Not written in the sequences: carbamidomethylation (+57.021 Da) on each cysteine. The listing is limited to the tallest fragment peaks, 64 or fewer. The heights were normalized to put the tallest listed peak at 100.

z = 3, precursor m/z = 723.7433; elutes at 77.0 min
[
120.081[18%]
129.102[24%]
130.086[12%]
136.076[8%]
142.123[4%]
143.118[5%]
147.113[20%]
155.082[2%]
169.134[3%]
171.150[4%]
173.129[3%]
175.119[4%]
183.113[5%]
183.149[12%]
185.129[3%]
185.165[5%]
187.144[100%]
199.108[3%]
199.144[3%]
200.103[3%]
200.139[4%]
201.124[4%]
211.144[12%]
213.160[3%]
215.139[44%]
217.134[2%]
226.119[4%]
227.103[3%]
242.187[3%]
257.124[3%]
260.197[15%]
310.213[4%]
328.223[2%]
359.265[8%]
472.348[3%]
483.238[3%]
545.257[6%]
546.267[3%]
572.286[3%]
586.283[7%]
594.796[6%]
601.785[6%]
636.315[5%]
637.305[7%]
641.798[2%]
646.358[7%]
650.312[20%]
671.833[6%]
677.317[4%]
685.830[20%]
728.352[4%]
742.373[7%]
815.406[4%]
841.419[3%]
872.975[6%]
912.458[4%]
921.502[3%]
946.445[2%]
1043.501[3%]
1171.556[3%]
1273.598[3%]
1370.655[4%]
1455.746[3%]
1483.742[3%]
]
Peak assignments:
| m/z | ion |
|---|---|
| 147.113 | y1 |
| 260.197 | y2 |
| 359.265 | y3 |
| 472.348 | y4 |
| 872.975 | y15^2 |
| 921.502 | y16^2 |
| 215.139 | b2 |
| 328.223 | b3 |
| 129.102 | y1-18 |
| 130.086 | y1-17 |
| 242.187 | y2-18 |
| 310.213 | b3-18 |
| 187.144 | a2 |
| 183.149 | internal LP-28 |
| 185.129 | internal IA |
| 185.165 | internal IV-28 |
| 200.103 | internal QA |
| 211.144 | internal LP |
| 213.160 | internal IV |
| 257.124 | internal QQ |
| 120.081 | imm. F |
ID: TILPPFDRDIAMQQAIVLK
Match confidence: 90%
PTMs: none
Chemical formula: C99H165N25O27S
Precursor error: +2.5 ppm
Share of listed intensity explained: 59%
Bond coverage: 7 of 18
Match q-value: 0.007
Source protein: Dihydrolipoyl dehydrogenase (lpdA, Q73M80)
Location: 197-215
Protein's organism: Treponema denticola
Order taken from the database: T1-I2, P5-A15

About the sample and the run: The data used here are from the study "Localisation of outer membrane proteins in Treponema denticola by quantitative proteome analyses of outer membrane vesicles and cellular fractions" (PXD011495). The sample was prepared from Treponema denticola ATCC 35405. Conditions of this sample: strain: ATCC 35405. Cleaved with trypsin. Instrument: Q Exactive; fragmentation: HCD.